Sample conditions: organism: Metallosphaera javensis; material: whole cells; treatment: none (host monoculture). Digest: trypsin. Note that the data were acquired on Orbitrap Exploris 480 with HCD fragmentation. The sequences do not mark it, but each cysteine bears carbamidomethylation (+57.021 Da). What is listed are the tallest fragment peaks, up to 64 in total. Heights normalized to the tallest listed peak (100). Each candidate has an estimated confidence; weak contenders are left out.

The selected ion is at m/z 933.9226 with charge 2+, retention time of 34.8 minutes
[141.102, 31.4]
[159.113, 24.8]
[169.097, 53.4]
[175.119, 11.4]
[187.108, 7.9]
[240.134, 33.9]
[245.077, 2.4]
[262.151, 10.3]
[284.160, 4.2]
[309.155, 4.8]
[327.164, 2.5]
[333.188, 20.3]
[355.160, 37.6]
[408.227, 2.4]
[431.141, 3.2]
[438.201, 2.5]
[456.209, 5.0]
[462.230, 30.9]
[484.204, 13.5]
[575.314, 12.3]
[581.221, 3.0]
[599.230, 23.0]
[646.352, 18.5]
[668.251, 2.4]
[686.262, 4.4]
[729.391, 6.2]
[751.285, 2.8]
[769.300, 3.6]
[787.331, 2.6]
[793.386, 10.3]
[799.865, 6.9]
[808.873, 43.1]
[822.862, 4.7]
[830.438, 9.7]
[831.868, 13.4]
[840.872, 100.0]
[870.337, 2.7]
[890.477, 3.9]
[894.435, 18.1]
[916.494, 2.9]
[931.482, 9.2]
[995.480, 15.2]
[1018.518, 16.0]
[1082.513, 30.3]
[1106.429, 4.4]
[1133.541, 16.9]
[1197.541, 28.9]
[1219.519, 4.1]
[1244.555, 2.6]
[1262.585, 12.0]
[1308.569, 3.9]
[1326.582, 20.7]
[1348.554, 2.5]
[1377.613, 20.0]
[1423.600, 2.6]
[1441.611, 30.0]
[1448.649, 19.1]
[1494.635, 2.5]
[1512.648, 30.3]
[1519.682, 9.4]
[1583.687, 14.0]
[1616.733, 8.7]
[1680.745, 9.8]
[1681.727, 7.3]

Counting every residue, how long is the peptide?
Length: 18 residues.

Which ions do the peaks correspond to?
m/z 175.119: y1 +R
m/z 262.151: y2 +S
m/z 333.188: y3 +A
m/z 462.230: y4 +E
m/z 575.314: y5 +I
m/z 646.352: y6 +A
m/z 793.386: y7 +M(ox)
m/z 894.435: y8 +T
m/z 995.480: y9 +T
m/z 1082.513: y10 +S
m/z 1197.541: y11 +D
m/z 1326.582: y12 +E
m/z 1441.611: y13 +D
m/z 1512.648: y14 +A
m/z 1583.687: y15 +A
m/z 1680.745: y16 +P
m/z 840.872: y16^2
m/z 187.108: b2 +SV
m/z 284.160: b3 +P
m/z 729.391: y7-CH4SO
m/z 830.438: y8-CH4SO
m/z 931.482: y9-CH4SO
m/z 1018.518: y10-CH4SO
m/z 1133.541: y11-CH4SO
m/z 1262.585: y12-CH4SO
m/z 1308.569: y12-H2O
m/z 1377.613: y13-CH4SO
m/z 1423.600: y13-H2O
m/z 1448.649: y14-CH4SO
m/z 1494.635: y14-H2O
m/z 1519.682: y15-CH4SO
m/z 1616.733: y16-CH4SO
m/z 808.873: y16-CH4SO^2
m/z 831.868: y16-H2O^2
m/z 169.097: b2-H2O
m/z 408.227: b5-H2O
m/z 159.113: a2
m/z 240.134: internal PAA
m/z 245.077: internal DE
m/z 355.160: internal PAAD
m/z 431.141: internal ADED
m/z 484.204: internal PAADE
m/z 599.230: internal PAADED

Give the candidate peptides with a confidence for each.
1. SVPAADEDSTTM(ox)AIEASR | 99%

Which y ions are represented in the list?
y1, y2, y3, y4, y5, y6, y7, y8, y9, y10, y11, y12, y13, y14, y15 and y16.